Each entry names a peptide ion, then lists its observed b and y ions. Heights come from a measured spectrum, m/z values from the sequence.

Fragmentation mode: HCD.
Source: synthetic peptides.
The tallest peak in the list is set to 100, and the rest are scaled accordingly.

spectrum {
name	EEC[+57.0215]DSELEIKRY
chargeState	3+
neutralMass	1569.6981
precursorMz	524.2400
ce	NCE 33
│ Peak m/z │ Relative intensity │ annotation │
│ 182.081 │ 34 │ y1 │
│ 259.092 │ 8 │ b2 │
│ 290.184 │ 9 │ y4++ │
│ 338.182 │ 25 │ y2 │
│ 411.248 │ 46 │ y6++ │
│ 466.277 │ 41 │ y3 │
│ 475.769 │ 22 │ y7++ │
│ 519.285 │ 83 │ y8++ │
│ 576.798 │ 100 │ y9++ │
│ 579.361 │ 64 │ y4 │
│ 656.814 │ 74 │ y10++ │
│ 708.404 │ 82 │ y5 │
│ 821.488 │ 61 │ y6 │
│ 950.531 │ 19 │ y7 │
│ 1037.563 │ 18 │ y8 │
│ 1152.589 │ 6 │ y9 │
}

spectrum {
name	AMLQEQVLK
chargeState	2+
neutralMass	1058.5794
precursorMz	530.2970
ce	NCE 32
│ Peak m/z │ Relative intensity │ annotation │
│ 147.113 │ 31 │ y1 │
│ 203.085 │ 66 │ b2 │
│ 244.166 │ 7 │ y4++ │
│ 260.197 │ 18 │ y2 │
│ 316.169 │ 7 │ b3 │
│ 359.265 │ 10 │ y3 │
│ 372.716 │ 3 │ y6++ │
│ 429.258 │ 16 │ y7++ │
│ 444.228 │ 2 │ b4 │
│ 487.324 │ 10 │ y4 │
│ 494.778 │ 6 │ y8++ │
│ 573.270 │ 1 │ b5 │
│ 616.366 │ 56 │ y5 │
│ 701.329 │ 2 │ b6 │
│ 744.425 │ 70 │ y6 │
│ 800.397 │ 3 │ b7 │
│ 857.509 │ 100 │ y7 │
│ 988.550 │ 4 │ y8 │
}

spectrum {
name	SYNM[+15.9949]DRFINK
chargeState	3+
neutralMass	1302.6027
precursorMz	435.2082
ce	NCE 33
│ Peak m/z │ Relative intensity │ annotation │
│ 147.113 │ 100 │ y1 │
│ 251.103 │ 24 │ b2 │
│ 261.156 │ 82 │ y2 │
│ 339.208 │ 12 │ y5++ │
│ 374.240 │ 12 │ y3 │
│ 396.722 │ 12 │ y6++ │
│ 470.239 │ 24 │ y7++ │
│ 521.308 │ 12 │ y4 │
│ 527.261 │ 71 │ y8++ │
│ 608.793 │ 12 │ y9++ │
│ 677.409 │ 18 │ y5 │
│ 792.436 │ 29 │ y6 │
│ 939.472 │ 6 │ y7 │
}

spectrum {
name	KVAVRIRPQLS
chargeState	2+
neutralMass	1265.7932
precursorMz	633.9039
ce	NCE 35
│ Peak m/z │ Relative intensity │ annotation │
│ 106.050 │ 54 │ y1 │
│ 219.134 │ 23 │ y2 │
│ 228.171 │ 54 │ b2 │
│ 299.208 │ 23 │ b3 │
│ 412.285 │ 31 │ b7++ │
│ 444.245 │ 77 │ y4 │
│ 460.811 │ 31 │ b8++ │
│ 484.804 │ 38 │ y8++ │
│ 520.322 │ 38 │ y9++ │
│ 524.841 │ 54 │ b9++ │
│ 554.377 │ 54 │ b5 │
│ 569.856 │ 38 │ y10++ │
│ 581.383 │ 100 │ b10++ │
│ 600.346 │ 31 │ y5 │
│ 713.430 │ 85 │ y6 │
│ 823.562 │ 38 │ b7 │
}

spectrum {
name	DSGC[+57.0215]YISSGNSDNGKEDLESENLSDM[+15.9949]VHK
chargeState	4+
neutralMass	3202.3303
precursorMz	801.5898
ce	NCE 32
│ Peak m/z │ Relative intensity │ annotation │
│ 147.113 │ 19 │ y1 │
│ 203.066 │ 35 │ b2 │
│ 260.088 │ 8 │ b3 │
│ 284.172 │ 40 │ y2 │
│ 383.240 │ 8 │ y3 │
│ 420.118 │ 39 │ b4 │
│ 423.213 │ 6 │ y7++ │
│ 480.234 │ 13 │ y8++ │
│ 530.276 │ 23 │ y4 │
│ 544.756 │ 6 │ y9++ │
│ 583.182 │ 26 │ b5 │
│ 588.272 │ 17 │ y10++ │
│ 645.302 │ 23 │ y5 │
│ 652.793 │ 5 │ y11++ │
│ 654.302 │ 5 │ y17+++ │
│ 696.266 │ 13 │ b6 │
│ 709.335 │ 4 │ y12++ │
│ 732.334 │ 100 │ y6 │
│ 778.677 │ 6 │ y21+++ │
│ 783.298 │ 4 │ b7 │
│ 807.687 │ 8 │ y22+++ │
│ 831.370 │ 20 │ y14++ │
│ 836.698 │ 21 │ y23+++ │
│ 845.419 │ 32 │ y7 │
│ 874.393 │ 8 │ y24+++ │
│ 923.928 │ 5 │ y16++ │
│ 959.461 │ 43 │ y8 │
│ 980.949 │ 11 │ y17++ │
│ 1038.463 │ 4 │ y18++ │
│ 1081.979 │ 12 │ y19++ │
│ 1088.504 │ 14 │ y9 │
│ 1139.000 │ 5 │ y20++ │
│ 1167.511 │ 14 │ y21++ │
│ 1175.536 │ 31 │ y10 │
│ 1211.027 │ 9 │ y22++ │
│ 1254.543 │ 25 │ y23++ │
│ 1304.579 │ 10 │ y11 │
│ 1311.085 │ 5 │ y24++ │
│ 1417.663 │ 3 │ y12 │
}

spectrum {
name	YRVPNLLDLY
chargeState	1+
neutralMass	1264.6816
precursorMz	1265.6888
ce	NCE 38
│ Peak m/z │ Relative intensity │ annotation │
│ 182.081 │ 1 │ y1 │
│ 295.165 │ 1 │ y2 │
│ 320.172 │ 49 │ b2 │
│ 419.240 │ 13 │ b3 │
│ 630.336 │ 8 │ b5 │
│ 636.360 │ 1 │ y5 │
│ 743.420 │ 5 │ b6 │
│ 847.456 │ 5 │ y7 │
│ 856.504 │ 7 │ b7 │
│ 971.531 │ 100 │ b8 │
│ 1084.615 │ 3 │ b9 │
│ 1102.625 │ 35 │ y9 │
}

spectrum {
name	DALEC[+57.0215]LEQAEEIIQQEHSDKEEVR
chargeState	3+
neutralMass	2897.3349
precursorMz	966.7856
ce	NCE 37
│ Peak m/z │ Relative intensity │ annotation │
│ 175.119 │ 38 │ y1 │
│ 187.071 │ 100 │ b2 │
│ 274.187 │ 64 │ y2 │
│ 300.155 │ 74 │ b3 │
│ 403.230 │ 25 │ y3 │
│ 429.198 │ 30 │ b4 │
│ 500.246 │ 7 │ y8++ │
│ 532.273 │ 16 │ y4 │
│ 564.768 │ 3 │ y9++ │
│ 589.229 │ 13 │ b5 │
│ 628.797 │ 5 │ y10++ │
│ 660.367 │ 95 │ y5 │
│ 692.826 │ 12 │ y11++ │
│ 702.313 │ 5 │ b6 │
│ 749.368 │ 36 │ y12++ │
│ 775.394 │ 23 │ y6 │
│ 805.910 │ 21 │ y13++ │
│ 831.355 │ 2 │ b7 │
│ 862.427 │ 58 │ y7 │
│ 870.432 │ 20 │ y14++ │
│ 934.953 │ 17 │ y15++ │
│ 970.471 │ 33 │ y16++ │
│ 999.485 │ 78 │ y8 │
│ 1034.501 │ 17 │ y17++ │
│ 1099.022 │ 24 │ y18++ │
│ 1128.528 │ 55 │ y9 │
│ 1155.564 │ 12 │ y19++ │
│ 1235.579 │ 13 │ y20++ │
│ 1256.587 │ 45 │ y10 │
│ 1300.101 │ 5 │ y21++ │
│ 1384.645 │ 56 │ y11 │
│ 1497.729 │ 56 │ y12 │
│ 1610.813 │ 15 │ y13 │
│ 1739.856 │ 5 │ y14 │
│ 1868.898 │ 8 │ y15 │
│ 1939.936 │ 7 │ y16 │
}